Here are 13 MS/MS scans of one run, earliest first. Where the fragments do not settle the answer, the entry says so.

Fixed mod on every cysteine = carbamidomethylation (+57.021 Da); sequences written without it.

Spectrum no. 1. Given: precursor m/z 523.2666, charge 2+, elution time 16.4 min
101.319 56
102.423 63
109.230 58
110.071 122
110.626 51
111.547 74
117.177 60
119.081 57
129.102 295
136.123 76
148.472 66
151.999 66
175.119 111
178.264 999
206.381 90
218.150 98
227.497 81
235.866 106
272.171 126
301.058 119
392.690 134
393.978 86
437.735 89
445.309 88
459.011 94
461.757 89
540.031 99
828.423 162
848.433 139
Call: not identified

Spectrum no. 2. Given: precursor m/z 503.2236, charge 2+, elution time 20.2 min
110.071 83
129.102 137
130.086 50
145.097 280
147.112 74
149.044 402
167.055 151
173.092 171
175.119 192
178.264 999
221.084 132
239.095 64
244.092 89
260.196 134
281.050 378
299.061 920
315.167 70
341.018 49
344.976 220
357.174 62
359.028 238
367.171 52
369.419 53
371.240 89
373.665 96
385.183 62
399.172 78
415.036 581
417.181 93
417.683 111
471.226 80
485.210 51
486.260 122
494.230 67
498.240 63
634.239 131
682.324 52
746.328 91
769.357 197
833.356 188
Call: no reliable match

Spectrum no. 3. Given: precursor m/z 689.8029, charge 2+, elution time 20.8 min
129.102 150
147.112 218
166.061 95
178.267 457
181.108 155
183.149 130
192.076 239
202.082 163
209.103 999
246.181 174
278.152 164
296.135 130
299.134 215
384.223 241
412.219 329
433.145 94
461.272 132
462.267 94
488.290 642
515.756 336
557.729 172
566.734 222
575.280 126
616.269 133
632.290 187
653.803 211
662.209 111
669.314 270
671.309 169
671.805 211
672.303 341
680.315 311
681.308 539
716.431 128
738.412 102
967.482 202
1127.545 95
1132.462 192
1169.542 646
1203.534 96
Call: no confident match

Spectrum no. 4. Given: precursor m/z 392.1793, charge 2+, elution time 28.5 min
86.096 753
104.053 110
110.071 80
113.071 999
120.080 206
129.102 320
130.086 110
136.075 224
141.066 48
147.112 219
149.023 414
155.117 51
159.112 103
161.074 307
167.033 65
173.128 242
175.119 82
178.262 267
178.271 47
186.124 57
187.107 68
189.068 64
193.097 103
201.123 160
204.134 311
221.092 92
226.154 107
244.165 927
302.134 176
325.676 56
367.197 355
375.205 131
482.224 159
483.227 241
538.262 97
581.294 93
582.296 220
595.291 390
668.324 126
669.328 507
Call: GMGYMPK 90%
Formula: C34H54N8O9S2; Residues whose order the peaks leave open: G1-M2
Fragment assignments: 104.053 -> M immonium, 129.102 -> y1-H2O, 130.086 -> y1-NH3, 136.075 -> Y immonium, 147.112 -> y1, 161.074 -> a2, 189.068 -> b2, 226.154 -> y2-H2O, 244.165 -> y2, 375.205 -> y3, 538.262 -> y4, 595.291 -> y5

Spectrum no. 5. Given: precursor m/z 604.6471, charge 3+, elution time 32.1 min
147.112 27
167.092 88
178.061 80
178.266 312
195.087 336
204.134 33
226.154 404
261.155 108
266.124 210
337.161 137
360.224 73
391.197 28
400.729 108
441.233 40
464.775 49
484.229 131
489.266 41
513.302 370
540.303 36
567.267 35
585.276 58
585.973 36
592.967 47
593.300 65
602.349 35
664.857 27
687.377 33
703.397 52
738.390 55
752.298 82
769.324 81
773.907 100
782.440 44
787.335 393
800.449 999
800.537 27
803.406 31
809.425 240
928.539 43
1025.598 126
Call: GHAAFTSDPKPTIEVGGK 99%
Formula: C80H126N22O26; Residues whose order the peaks leave open: G1-H2, S7-D8
Fragment assignments: 147.112 -> y1, 167.092 -> a2, 195.087 -> b2, 204.134 -> y2, 226.154 -> internal PK, 261.155 -> y3, 266.124 -> b3, 337.161 -> b4, 360.224 -> y4, 391.197 -> internal AAFT, 400.729 -> y8^2, 441.233 -> internal PTIE, 464.775 -> y9^2, 484.229 -> b5, 489.266 -> y5, 513.302 -> y10^2, 540.303 -> internal PTIEV, 567.267 -> b6-H2O, 585.276 -> b6, 602.349 -> y6, 664.857 -> y13^2, 703.397 -> y7, 738.390 -> y14^2, 769.324 -> b8-H2O, 773.907 -> y15^2, 782.440 -> y8-H2O, 787.335 -> b8, 800.449 -> y8, 809.425 -> y16^2, 928.539 -> y9, 1025.598 -> y10

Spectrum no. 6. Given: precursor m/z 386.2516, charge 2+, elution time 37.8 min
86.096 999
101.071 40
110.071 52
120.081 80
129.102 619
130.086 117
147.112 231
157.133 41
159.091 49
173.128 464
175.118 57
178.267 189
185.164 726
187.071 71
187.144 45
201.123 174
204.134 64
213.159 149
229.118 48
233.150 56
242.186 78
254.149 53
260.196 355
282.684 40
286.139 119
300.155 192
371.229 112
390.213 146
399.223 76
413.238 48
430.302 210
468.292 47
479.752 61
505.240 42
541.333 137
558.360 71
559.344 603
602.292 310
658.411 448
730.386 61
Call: IVEGILK 65%; LVEGLLK 30%
Fragment assignments (top candidate): 86.096 -> L/I immonium, 129.102 -> y1-H2O, 130.086 -> y1-NH3, 147.112 -> y1, 185.164 -> a2, 187.071 -> internal EG, 213.159 -> b2, 229.118 -> internal VE, 242.186 -> y2-H2O, 260.196 -> y2, 286.139 -> internal VEG, 300.155 -> internal EGI, 371.229 -> a4, 399.223 -> b4, 413.238 -> internal EGIL, 430.302 -> y4, 541.333 -> y5-H2O, 559.344 -> y5, 658.411 -> y6
Likely co-fragmented peptide: TVDLKPDWGK/3 at m/z 386.88, with 201.123 -> b2, 204.134 -> y2, 390.213 -> y3, 505.240 -> y4, 602.292 -> y5, 730.386 -> y6

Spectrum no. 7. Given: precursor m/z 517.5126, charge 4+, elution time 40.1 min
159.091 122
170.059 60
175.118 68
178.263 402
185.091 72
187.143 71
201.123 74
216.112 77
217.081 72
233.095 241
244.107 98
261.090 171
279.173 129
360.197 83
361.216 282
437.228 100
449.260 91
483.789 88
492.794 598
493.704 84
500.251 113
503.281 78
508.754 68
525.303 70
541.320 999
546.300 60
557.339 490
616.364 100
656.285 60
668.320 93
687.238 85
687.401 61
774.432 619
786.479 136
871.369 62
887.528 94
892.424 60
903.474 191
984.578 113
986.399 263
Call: WLHSMTDDPPTTKPLTAR 90%
Formula: C91H143N25O28S; Residues whose order the peaks leave open: W1-H3, S4-D7, T12-K13, P14-A17
Fragment assignments: 159.091 -> W immonium, 175.118 -> y1, 217.081 -> internal TD, 233.095 -> internal MT, 279.173 -> y5^2, 361.216 -> y10^3, 437.228 -> b3, 483.789 -> y9-H2O^2, 492.794 -> y9^2, 493.704 -> b8^2, 525.303 -> internal PPTTK, 541.320 -> y10^2, 557.339 -> y5, 786.479 -> y7, 871.369 -> b7, 887.528 -> y8, 984.578 -> y9, 986.399 -> b8
Likely co-fragmented peptide: MESALDQLK/2 at m/z 517.76, with 261.090 -> b2, 503.281 -> y4, 616.364 -> y5, 687.401 -> y6, 774.432 -> y7, 903.474 -> y8

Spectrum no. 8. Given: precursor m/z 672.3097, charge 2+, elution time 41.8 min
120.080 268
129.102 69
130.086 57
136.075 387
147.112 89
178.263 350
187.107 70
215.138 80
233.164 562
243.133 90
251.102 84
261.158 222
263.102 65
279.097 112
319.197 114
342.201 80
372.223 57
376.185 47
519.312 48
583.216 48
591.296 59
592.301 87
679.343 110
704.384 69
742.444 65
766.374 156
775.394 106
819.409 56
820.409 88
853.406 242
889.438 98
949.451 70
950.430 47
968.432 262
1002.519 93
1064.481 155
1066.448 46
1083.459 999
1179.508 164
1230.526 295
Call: IFDDSSCSLTAK 99%
Formula: C56H90N14O22S; Residues whose order the peaks leave open: S8-L9, T10-A11
Fragment assignments: 120.080 -> F immonium, 129.102 -> y1-H2O, 130.086 -> y1-NH3, 147.112 -> y1, 215.138 -> internal LT, 233.164 -> a2, 261.158 -> b2, 263.102 -> internal FD, 319.197 -> y3, 376.185 -> b3, 519.312 -> y5, 679.343 -> y6, 766.374 -> y7, 853.406 -> y8, 950.430 -> y9-H2O, 968.432 -> y9, 1083.459 -> y10, 1230.526 -> y11

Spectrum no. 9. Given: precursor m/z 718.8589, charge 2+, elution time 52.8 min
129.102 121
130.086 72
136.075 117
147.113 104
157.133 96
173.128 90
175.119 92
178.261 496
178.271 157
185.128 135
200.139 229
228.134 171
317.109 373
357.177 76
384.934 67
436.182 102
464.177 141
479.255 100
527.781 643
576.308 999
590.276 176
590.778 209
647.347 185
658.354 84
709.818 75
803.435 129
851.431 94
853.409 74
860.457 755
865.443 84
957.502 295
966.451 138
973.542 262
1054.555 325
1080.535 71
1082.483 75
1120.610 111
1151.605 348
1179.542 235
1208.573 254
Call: SNDFIGGVSLGSGAR 90%
Formula: C60H97N19O22; Residues whose order the peaks leave open: S1-D3, G7-V8, S9-A14
Fragment assignments: 175.119 -> y1, 228.134 -> internal IGG, 317.109 -> b3, 436.182 -> a4, 464.177 -> b4, 647.347 -> y7, 803.435 -> y9, 860.457 -> y10, 973.542 -> y11, 1120.610 -> y12

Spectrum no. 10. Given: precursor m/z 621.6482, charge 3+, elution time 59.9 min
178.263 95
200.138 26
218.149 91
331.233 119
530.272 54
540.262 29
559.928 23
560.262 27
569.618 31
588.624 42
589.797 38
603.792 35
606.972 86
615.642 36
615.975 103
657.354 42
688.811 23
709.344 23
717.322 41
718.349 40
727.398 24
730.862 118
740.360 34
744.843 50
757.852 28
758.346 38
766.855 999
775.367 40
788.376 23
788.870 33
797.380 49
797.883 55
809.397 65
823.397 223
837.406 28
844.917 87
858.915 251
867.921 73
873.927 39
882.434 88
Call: none found

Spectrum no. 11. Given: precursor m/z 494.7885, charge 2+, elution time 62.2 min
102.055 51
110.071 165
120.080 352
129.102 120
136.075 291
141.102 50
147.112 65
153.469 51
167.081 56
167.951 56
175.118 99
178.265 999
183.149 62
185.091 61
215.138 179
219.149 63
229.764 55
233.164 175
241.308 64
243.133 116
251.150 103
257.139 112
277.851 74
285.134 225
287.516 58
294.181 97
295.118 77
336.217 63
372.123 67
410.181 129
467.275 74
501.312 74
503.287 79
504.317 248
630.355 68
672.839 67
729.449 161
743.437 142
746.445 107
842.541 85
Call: ELLEPLFK 55%
Fragment assignments: 102.055 -> a1, 120.080 -> F immonium, 129.102 -> y1-H2O, 147.112 -> y1, 215.138 -> a2, 243.133 -> b2, 294.181 -> y2, 504.317 -> y4, 746.445 -> y6

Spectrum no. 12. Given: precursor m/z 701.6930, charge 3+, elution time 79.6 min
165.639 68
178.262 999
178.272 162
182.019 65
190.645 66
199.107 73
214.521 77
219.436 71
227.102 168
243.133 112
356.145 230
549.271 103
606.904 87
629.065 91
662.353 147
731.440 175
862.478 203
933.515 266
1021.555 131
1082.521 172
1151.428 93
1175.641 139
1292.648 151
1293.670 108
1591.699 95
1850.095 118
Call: (-17.03)-QSLEELKPIYEQICEIK 90%
Formula: C94H151N21O31S; Residues whose order the peaks leave open: Q1-K7, P8-I9, Y10-Q12, C14-K17
Fragment assignments: 549.271 -> y4, 662.353 -> y5, 1021.555 -> b9, 1082.521 -> y8, 1292.648 -> y10

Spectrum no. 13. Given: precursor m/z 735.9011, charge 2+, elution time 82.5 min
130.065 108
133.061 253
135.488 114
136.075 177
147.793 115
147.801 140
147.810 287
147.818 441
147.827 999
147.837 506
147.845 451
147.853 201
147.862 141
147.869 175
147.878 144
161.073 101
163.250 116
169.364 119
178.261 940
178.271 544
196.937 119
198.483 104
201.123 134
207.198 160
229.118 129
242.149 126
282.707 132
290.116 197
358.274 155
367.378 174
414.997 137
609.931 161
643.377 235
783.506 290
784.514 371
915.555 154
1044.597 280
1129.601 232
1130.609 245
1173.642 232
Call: no reliable match

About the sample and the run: Conditions of this sample: organism: Papio (baboon). Proteolytic enzyme: trypsin. Mass spectrometer Orbitrap Fusion Lumos, fragmentation HCD.